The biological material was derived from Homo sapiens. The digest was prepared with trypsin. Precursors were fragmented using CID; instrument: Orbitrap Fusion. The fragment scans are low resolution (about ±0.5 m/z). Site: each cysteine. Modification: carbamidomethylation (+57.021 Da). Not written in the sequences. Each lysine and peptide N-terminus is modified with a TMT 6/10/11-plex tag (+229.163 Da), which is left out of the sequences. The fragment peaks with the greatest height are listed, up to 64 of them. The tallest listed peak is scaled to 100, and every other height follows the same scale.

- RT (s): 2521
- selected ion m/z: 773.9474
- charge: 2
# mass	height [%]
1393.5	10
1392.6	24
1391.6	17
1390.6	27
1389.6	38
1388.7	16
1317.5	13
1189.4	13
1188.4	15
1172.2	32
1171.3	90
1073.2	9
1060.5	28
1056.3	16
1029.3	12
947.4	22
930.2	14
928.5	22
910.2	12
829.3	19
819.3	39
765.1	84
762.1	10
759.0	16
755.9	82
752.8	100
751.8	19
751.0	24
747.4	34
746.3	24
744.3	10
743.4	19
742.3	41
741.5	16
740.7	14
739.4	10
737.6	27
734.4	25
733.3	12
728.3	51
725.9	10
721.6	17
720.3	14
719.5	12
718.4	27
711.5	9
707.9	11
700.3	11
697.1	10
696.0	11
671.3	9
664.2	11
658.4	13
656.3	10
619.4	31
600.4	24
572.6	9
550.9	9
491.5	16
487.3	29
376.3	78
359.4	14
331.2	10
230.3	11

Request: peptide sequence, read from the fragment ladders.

The uncharged mass of the precursor at m/z 773.9474 (2+) is 1545.880 Da.

The y-ion series, read from the C-terminus, with a start of 19.018 (water plus a proton):
y1 376.3: +357.3 = K(+229.16)
y2 491.5: +115.2 = D
y3 619.4: +127.9 = Q
y4 718.4: +99.0 = V
y5 819.3: +100.9 = T
y6 947.4: +128.1 = Q
y7 1060.5: +113.1 = L/I
y8 1188.4: +127.9 = Q
Spacing between the final y ion and MH+: 358.5 = E with the terminal +229.16

b series, N-terminal end first, starting from the mass of a proton (1.007):
b2 487.3: +486.3 = maybe A + W, or C(+57.02) + P, or E + Q, or R + T, after taking off the terminal +229.16; order not shown
b3 600.4: +113.1 = L/I
b4 728.3: +127.9 = Q
b5 829.3: +101.0 = T
b6 928.5: +99.2 = V
Interval from the last b ion to the full peptide (MH+ less H2O): 600.4 = a gap that this step does not resolve

The match is the peptide EQLQTVQDK. Its calculated mass is 1545.877 Da. Telling L from I takes more than these masses.

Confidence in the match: almost certain, 99%
Assignments: 376.3 -> y1, 491.5 -> y2, 619.4 -> y3, 718.4 -> y4, 819.3 -> y5, 947.4 -> y6, 1060.5 -> y7, 1188.4 -> y8, 487.3 -> b2, 600.4 -> b3, 728.3 -> b4, 829.3 -> b5, 928.5 -> b6, 711.5 -> b4-NH3, 331.2 -> a1, 700.3 -> y4-H2O or a4, 765.1 -> precursor-H2O²⁺, 719.5 -> y4 iso1, 1189.4 -> y8 iso1